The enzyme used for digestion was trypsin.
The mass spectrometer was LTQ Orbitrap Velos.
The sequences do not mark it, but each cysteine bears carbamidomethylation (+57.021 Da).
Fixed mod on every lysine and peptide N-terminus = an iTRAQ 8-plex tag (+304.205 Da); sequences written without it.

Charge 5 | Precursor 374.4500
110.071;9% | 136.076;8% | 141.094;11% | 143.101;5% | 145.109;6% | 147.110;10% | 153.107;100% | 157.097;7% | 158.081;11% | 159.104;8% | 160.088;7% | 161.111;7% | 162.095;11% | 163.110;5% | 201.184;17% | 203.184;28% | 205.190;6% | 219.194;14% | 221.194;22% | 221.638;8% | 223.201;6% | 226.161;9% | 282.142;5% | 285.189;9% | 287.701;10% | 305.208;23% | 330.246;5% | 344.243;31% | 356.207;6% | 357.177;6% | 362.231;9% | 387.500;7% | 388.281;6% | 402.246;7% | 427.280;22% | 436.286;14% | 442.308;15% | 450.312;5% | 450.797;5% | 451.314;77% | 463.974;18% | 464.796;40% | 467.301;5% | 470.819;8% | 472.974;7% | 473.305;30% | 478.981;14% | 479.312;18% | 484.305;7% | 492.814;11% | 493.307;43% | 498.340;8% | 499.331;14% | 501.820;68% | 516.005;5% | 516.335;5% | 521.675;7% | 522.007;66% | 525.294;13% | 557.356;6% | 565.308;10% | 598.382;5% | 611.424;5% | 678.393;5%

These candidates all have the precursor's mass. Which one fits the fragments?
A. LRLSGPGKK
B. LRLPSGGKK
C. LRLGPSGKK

LRLPSGGKK, option B.

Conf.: confident, 99%
What each peak is: 226.16: y1^2+; 287.70: b2^2+; 305.21: intact tag; 344.24: b3^2+; 362.23: y5^3+; 427.28: b5-H2O^2+; 436.29: b5^2+; 442.31: y2^2+; 451.31: y1; 464.80: b6^2+; 470.82: y3^2+; 473.31: b8^3+; 484.31: b7-H2O^2+; 493.31: b7^2+; 499.33: y4^2+